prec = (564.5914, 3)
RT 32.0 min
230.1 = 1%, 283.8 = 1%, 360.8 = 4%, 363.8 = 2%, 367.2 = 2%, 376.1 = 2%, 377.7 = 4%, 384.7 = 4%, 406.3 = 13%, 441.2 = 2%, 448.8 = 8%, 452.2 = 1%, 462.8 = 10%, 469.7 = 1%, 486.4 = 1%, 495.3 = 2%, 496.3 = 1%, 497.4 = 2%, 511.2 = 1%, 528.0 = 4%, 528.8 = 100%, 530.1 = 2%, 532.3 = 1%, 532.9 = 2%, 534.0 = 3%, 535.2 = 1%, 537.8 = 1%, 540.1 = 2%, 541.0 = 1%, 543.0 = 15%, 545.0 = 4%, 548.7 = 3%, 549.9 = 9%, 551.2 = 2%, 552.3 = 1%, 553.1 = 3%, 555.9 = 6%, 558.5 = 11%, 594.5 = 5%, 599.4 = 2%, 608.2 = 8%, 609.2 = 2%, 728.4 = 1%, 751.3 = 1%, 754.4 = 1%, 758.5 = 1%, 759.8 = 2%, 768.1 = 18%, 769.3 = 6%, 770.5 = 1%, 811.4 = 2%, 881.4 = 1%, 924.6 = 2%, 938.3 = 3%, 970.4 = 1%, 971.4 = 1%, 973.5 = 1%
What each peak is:
mz,ion
608.2,y5
768.1,y6
384.7,y6^2
938.3,y8
549.9,y9^2
367.2,b1
495.3,b3
377.7,b5^2
811.4,b6
924.6,b7
462.8,b7^2
543.0,b8^2
759.8,b12^2
406.3,b2-18 or b6^2
558.5,precursor-18^3
609.2,y5+i
769.3,y6+i
Candidate peptides: {"(+229.16)-HGAVC(+57.02)GLC(+57.02)GNM(+15.99)DR": "secure"}
Mods: a TMT 6/10/11-plex tag on the N-terminus, carbamidomethylation on C5, carbamidomethylation on C8 and oxidation on M11; Molecular formula: C63[13C]4H111N22[15N]O22S3; Calculated mass: 1690.7541 Da; Mass error: -1.0 ppm; Explained intensity: 38%; Cleavages seen: 8 of 12; Protein's organism: Homo sapiens; Observed mass: 1690.752 Da; Cleavage: one end was not made by the enzyme

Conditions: Sample: Homo sapiens. Recorded for this sample: material: bronchoalveolar lavage fluid supernatant; mixed groups: active TB pretreatment and end of treatment in one TMT set; extract: albumin and IgG depleted, C18 StageTip fractionated peptides; fraction: fraction 3. The digest was prepared with trypsin. Fragmentation was carried out by CID, with Orbitrap Fusion Lumos as the instrument. Fragment tolerance: 0.5 m/z.